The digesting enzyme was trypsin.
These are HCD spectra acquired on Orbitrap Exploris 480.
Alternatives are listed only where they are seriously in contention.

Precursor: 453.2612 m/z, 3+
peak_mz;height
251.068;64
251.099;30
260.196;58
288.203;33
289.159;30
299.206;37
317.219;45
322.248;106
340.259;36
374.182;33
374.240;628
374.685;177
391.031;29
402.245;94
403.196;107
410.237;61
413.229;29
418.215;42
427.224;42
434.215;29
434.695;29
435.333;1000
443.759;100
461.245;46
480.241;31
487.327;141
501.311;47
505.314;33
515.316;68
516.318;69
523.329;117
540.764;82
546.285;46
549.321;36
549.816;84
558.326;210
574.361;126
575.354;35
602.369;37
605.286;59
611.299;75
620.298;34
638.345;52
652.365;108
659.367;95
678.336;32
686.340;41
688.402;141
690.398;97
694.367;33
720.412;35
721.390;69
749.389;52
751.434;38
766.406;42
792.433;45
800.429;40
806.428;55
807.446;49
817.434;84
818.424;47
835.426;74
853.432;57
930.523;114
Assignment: ELGKLENSLGGIK
Certainty: 0.99
Modified residues: none
Molecular formula: C59H104N16O20
Calculated monoisotopic mass: 1356.7613 Da
Share of listed intensity explained: 39%
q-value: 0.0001
Neutral mass: 1356.762 Da
Residues the ladder does not order: E1-L2, G3-K4, I12-K13
Peak labels:
260.196 → y2
317.219 → y3
374.240 → y4
487.327 → y5
574.361 → y6
688.402 → y7
817.434 → y8
930.523 → y9
558.326 → y11^2
299.206 → y3-H2O
800.429 → y8-NH3
549.321 → y11-H2O^2
549.816 → y11-NH3^2
410.237 → b4-H2O
523.329 → b5-H2O
652.365 → b6-H2O
766.406 → b7-H2O
853.432 → b8-H2O
427.224 → b8-H2O^2